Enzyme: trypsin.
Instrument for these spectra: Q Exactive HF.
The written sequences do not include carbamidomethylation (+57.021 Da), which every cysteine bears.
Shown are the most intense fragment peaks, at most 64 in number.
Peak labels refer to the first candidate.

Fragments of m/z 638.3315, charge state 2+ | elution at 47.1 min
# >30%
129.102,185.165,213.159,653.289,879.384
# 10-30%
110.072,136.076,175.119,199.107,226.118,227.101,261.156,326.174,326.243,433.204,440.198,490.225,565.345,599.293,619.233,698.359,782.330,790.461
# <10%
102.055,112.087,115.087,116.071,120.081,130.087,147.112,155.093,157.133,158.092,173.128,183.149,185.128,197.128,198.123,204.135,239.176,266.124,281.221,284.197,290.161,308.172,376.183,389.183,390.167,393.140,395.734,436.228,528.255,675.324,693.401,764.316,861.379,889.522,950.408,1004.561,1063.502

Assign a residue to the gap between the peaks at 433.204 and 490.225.
Difference 57.021, in line with glycine (G) (residue mass 57.021).

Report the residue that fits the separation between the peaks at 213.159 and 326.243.
The distance between the peaks is 113.084, which fits the residue mass of leucine or isoleucine (L/I), 113.084.

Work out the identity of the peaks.
y1 +K	147.112
y2 +G	204.135
y3 +G	261.156
y4 +D	376.183
y5 +G	433.204
y6 +G	490.225
y7 +Y	653.289
y8 +E	782.330
y9 +P	879.384
y9²⁺	440.198
y11 +LA	1063.502
b2 +LV	213.159
b3 +L	326.243
y1-H2O	129.102
y1-NH3	130.087
y8-H2O	764.316
y9-H2O	861.379
a2	185.165
LA-CO internal	157.133
LA internal	185.128
PE-CO internal	199.107
PE internal	227.101
VLA internal	284.197
PEY internal	390.167
YGGD internal	393.140
PEYGGD internal	619.233
immonium E	102.055
immonium Y	136.076

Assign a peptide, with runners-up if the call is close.
LVLAPEYGGDGGK, 99%